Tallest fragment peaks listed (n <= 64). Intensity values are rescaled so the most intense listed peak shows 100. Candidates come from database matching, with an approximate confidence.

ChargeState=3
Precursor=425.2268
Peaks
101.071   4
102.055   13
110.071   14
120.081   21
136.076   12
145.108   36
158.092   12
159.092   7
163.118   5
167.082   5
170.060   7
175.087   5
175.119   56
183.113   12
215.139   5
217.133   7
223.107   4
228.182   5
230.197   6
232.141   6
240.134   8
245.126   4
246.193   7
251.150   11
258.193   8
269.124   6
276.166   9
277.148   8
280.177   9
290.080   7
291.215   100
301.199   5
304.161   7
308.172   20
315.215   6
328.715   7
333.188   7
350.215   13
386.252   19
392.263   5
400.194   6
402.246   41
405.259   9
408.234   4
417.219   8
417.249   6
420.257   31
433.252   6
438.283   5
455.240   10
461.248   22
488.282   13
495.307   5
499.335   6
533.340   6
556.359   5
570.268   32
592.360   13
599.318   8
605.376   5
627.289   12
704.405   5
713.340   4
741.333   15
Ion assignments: [(291.215, "y1"), (420.257, "y2"), (533.340, "y3"), (704.405, "y5"), (308.172, "b1"), (455.240, "b2"), (570.268, "b3"), (627.289, "b4"), (741.333, "b5"), (402.246, "y2-H2O"), (280.177, "a1"), (713.340, "a5"), (102.055, "E immonium"), (120.081, "F immonium"), (136.076, "Y immonium"), (145.108, "whole tag")]
Best hit: [iTRAQ4plex]-YFDGNLEK[iTRAQ4plex] (99%)
Modified residues: an iTRAQ 4-plex tag on the N-terminus and an iTRAQ 4-plex tag on K8 | Monoisotopic mass: 1272.6594 Da | Precursor mass error: -0.6 ppm | Bond coverage: 7 of 7 | Taxon: Mus musculus | Observed mass: 1272.659 Da

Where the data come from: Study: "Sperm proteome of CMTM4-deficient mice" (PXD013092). Taxonomy: Mus musculus. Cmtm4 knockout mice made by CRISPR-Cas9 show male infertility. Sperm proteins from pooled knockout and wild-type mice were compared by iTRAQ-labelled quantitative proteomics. Recorded for this sample: material: sperm; itraq mix: Cmtm4 knockout and wild type. Protease: trypsin. Measured on Q Exactive.